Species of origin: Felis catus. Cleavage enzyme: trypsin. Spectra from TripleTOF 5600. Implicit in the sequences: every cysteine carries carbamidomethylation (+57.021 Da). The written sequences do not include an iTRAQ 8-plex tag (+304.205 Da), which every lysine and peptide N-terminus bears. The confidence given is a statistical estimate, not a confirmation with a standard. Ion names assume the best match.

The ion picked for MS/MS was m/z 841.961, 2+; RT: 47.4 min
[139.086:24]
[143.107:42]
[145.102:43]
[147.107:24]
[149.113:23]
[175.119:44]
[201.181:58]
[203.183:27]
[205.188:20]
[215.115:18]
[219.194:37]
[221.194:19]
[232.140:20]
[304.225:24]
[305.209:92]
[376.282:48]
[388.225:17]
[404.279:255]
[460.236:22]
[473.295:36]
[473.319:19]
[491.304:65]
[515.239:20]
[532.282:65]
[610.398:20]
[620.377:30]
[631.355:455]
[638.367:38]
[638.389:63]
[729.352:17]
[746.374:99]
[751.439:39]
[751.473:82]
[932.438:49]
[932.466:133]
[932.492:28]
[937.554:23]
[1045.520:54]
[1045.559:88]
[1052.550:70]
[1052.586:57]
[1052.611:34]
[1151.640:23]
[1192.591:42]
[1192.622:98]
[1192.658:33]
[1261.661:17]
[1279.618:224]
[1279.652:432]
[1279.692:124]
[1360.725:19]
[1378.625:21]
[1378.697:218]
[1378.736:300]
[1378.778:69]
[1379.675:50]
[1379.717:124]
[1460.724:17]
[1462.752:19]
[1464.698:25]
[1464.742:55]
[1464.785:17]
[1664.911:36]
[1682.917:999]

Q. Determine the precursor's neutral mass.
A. The expression (m/z − 1.00728) × 2 evaluates to 1681.907 Da.

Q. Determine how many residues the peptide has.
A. The peptide is 13 residues long.

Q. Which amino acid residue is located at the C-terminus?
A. Arginine, i.e. R.

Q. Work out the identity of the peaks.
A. y1+ = 175.119, y2-NH3+ = 215.115, y2+ = 232.140, a1+ = 376.282, y4+ = 388.225, b1+ = 404.279, b2-H2O+ = 473.295, b2+ = 491.304, y6+ = 532.282, a3+ = 610.398, b3-H2O+ = 620.377, y7+ = 631.355, b3+ = 638.389, y8-NH3+ = 729.352, y8+ = 746.374, b4+ = 751.473, y9+ = 932.466, b5+ = 937.554, y10+ = 1045.559, b6+ = 1052.586, b7+ = 1151.640, y11+ = 1192.622, y12+ = 1279.652, parent+ = 1682.917

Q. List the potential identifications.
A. VSFLWDVGSGVGR (99%)

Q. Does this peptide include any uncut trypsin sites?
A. No.